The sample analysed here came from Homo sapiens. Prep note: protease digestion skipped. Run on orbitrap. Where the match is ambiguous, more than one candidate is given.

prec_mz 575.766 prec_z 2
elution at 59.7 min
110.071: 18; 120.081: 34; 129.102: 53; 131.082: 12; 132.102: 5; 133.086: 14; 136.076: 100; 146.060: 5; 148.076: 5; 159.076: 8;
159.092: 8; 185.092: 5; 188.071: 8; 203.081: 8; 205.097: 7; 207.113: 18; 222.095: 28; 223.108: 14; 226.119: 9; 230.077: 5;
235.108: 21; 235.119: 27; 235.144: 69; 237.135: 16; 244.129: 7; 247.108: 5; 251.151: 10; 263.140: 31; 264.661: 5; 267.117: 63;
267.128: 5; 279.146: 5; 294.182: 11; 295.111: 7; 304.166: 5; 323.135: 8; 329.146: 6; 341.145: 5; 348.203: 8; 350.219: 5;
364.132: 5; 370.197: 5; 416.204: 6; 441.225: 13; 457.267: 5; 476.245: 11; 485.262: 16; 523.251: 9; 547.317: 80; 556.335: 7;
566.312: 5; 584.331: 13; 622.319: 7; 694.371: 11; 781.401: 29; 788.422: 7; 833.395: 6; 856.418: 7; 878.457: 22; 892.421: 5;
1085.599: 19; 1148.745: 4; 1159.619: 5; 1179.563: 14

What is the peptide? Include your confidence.
MYSFVNDKF (99%)

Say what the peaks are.
120.081 is Imm-F | 136.076 is Imm-Y | 148.076 is y1-H2O | 267.117 is a2 | 294.182 is y2 | 295.111 is b2 | 329.146 is internal VND | 364.132 is b3-H2O | 523.251 is y4 | 622.319 is y5 | 856.418 is y7